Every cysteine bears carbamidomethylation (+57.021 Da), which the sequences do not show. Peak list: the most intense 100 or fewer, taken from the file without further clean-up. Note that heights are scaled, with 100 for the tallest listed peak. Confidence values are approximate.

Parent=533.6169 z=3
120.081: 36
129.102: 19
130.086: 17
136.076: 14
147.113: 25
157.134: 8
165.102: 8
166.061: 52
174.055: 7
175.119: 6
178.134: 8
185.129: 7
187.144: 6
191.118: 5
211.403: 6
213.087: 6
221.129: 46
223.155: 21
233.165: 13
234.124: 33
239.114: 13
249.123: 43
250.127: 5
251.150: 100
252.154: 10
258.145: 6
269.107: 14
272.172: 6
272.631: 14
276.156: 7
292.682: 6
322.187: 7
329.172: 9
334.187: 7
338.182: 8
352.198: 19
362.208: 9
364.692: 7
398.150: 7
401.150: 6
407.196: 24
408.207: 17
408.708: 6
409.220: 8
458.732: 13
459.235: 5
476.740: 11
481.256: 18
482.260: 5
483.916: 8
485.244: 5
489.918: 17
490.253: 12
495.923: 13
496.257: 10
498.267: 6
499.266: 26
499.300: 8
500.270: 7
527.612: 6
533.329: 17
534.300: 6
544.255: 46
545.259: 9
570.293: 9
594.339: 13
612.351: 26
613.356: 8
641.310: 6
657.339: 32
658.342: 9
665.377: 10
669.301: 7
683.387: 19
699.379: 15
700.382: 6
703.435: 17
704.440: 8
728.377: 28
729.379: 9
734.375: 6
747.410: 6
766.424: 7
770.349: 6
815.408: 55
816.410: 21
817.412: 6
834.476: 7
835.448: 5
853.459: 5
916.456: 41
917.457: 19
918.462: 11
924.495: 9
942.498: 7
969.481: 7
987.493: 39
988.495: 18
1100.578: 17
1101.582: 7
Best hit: IHTFIATSALHMEK (secure)
Error: +0.1 ppm; Share of listed intensity explained: 75%; Backbone bonds with an ion: 13 of 13; Protein match: 2-isopropylmalate synthase (leuA, Q0KCT8); Position in protein: 96-109; Species: Cupriavidus necator; Measured neutral mass: 1597.829 Da; Order not fixed by the main ion series: none
What each peak is:
- immonium F, 120.081
- y_1-H2O, 129.102
- y_1-NH3, 130.086
- y_1, 147.113
- internal IA-CO, 157.134
- internal IA, 185.129
- internal TF-CO, 221.129
- a_2, 223.155
- internal HT, 239.114
- internal TF, 249.123
- internal TF isotope, 250.127
- b_2, 251.150
- b_2 isotope, 252.154
- y_2-H2O, 258.145
- internal HM, 269.107
- y_4^2, 272.631
- y_2, 276.156
- internal ALH, 322.187
- y_5^2, 329.172
- b_3-H2O, 334.187
- b_3, 352.198
- internal TFI, 362.208
- y_6^2, 364.692
- internal HME, 398.150
- y_3, 407.196
- y_7^2, 408.207
- y_7^2 isotope, 408.708
- internal SALH, 409.220
- y_8^2, 458.732
- y_8^2 isotope, 459.235
- b_4-H2O, 481.256
- b_4-H2O isotope, 482.260
- y_9-H2O^2, 485.244
- y_13^3, 495.923
- y_13^3 isotope, 496.257
- b_4, 499.266
- b_4 isotope, 500.270
- precursor-H2O^3, 527.612
- y_4, 544.255
- y_4 isotope, 545.259
- b_5-H2O, 594.339
- b_5, 612.351
- b_5 isotope, 613.356
- y_5, 657.339
- y_5 isotope, 658.342
- b_6-H2O, 665.377
- b_6, 683.387
- y_6, 728.377
- y_6 isotope, 729.379
- y_13-H2O^2, 734.375
- b_7-H2O, 766.424
- y_7, 815.408
- y_7 isotope, 816.410
- y_7 2nd isotope, 817.412
- b_8-H2O, 853.459
- y_8, 916.456
- y_8 isotope, 917.457
- y_8 2nd isotope, 918.462
- b_9-H2O, 924.495
- b_9, 942.498
- y_9-H2O, 969.481
- y_9, 987.493
- y_9 isotope, 988.495
- y_10, 1100.578
- y_10 isotope, 1101.582

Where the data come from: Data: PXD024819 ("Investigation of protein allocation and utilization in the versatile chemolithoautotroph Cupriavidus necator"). organism=Cupriavidus necator H16. Experimental condition: strain: H16 (DSM 428); genome: GCA_000009285.2; material: whole cells; setting: chemostat steady state; medium: minimal medium, ammonium limitation (fructose carbon source); dilution rate: 0.20 per hour. Enzyme used for proteolysis: trypsin. Fragmentation: HCD; instrument: Q Exactive HF.